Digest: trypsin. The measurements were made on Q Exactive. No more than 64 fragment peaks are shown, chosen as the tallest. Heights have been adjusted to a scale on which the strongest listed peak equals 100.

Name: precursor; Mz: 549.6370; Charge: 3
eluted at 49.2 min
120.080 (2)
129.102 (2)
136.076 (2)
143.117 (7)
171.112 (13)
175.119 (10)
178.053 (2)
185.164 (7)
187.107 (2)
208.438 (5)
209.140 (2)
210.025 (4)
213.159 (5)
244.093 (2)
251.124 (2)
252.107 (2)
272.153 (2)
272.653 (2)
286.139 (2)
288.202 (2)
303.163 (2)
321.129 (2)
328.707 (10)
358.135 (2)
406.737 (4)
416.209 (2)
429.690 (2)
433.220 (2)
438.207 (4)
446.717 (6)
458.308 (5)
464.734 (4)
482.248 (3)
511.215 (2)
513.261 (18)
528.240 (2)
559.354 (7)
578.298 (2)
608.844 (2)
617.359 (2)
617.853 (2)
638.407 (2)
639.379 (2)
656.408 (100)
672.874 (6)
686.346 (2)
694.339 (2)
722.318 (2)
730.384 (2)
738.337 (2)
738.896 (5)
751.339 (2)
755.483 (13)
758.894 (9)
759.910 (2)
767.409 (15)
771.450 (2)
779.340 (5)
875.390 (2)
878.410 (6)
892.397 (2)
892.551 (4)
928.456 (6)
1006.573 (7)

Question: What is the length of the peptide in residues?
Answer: Number of residues: 15.

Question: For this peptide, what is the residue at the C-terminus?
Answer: R, that is, arginine.

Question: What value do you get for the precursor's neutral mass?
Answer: With 1.00728 as the proton mass, (m/z − 1.00728) × 3 = 1645.889 Da.

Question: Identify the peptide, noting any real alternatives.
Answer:
* LGDQNLNHVPTGILR 99%

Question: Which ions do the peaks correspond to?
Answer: a2 143.117, b2 171.112, y1 175.119, int DQ 244.093, int NH 252.107, b3 286.139, y2 288.202, y6^2+ 328.707, int DQN 358.135, b8-NH3^2+ 438.207, b8^2+ 446.717, y4 458.308, b5-NH3 511.215, b5 528.240, y5 559.354, y11-NH3^2+ 608.844, y11^2+ 617.359, y6-NH3 639.379, y6 656.408, y12-NH3^2+ 672.874, y13-NH3^2+ 730.384, b7-NH3 738.337, y13^2+ 738.896, y14-NH3^2+ 758.894, y14^2+ 767.409, y9 1006.573

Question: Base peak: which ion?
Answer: m/z 656.408 corresponds to y6, i.e. the last 6 residues (PTGILR), charge 1+.

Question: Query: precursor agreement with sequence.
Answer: Taking 549.6373 as the calculated m/z, the error equals -0.5 ppm.